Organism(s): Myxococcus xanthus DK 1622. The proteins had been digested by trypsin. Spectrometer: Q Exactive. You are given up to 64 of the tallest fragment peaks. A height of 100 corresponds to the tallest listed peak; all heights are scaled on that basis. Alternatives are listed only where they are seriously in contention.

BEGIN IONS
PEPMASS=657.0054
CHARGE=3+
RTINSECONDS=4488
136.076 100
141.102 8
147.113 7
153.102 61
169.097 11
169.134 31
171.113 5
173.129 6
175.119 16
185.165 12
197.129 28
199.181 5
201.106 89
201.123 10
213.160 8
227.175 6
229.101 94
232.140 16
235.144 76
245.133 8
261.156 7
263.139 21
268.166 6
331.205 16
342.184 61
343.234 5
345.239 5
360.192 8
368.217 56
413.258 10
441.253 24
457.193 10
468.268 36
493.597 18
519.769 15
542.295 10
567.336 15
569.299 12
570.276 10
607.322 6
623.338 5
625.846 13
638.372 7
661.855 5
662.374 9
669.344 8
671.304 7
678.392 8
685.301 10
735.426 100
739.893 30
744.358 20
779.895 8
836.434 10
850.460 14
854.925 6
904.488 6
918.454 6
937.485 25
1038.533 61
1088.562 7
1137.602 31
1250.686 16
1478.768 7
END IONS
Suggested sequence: VYPMPMLVTSDPAVHVGR
ID confidence: 99%
Chemical formula: C88H141N23O24S2
Theoretical neutral mass: 1967.9961 Da
Share of listed intensity explained: 76%
Bond coverage: 14 of 17
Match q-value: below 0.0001
From protein: Semialdehyde dehydrogenase family protein (MXAN_2560, Q1D994)
Protein positions: 287-304
Peak labels: y1 175.12 | y2 232.14 | y4 468.27 | y5 567.34 | y6 638.37 | y7 735.43 | y7(2+) 368.22 | y8 850.46 | y9 937.49 | y10 1038.53 | y10(2+) 519.77 | y11 1137.60 | y11(2+) 569.30 | y12 1250.69 | y12(2+) 625.85 | y14 1478.77 | y14(2+) 739.89 | b2 263.14 | b3 360.19 | b3-H2O 342.18 | b5-H2O 570.28 | a2 235.14 | internal-PA-CO 141.10 | internal-PA 169.10 | internal-AV 171.11 | internal-VT-CO 173.13 | internal-LV-CO 185.17 | internal-PM-CO 201.11 | internal-VT 201.12 | internal-LV 213.16 | internal-PM 229.10 | internal-ML 245.13 | internal-PAV 268.17 | internal-PMLV 441.25 | internal-PMPM 457.19 | internal-PMPMLV 669.34 | imm. Y 136.08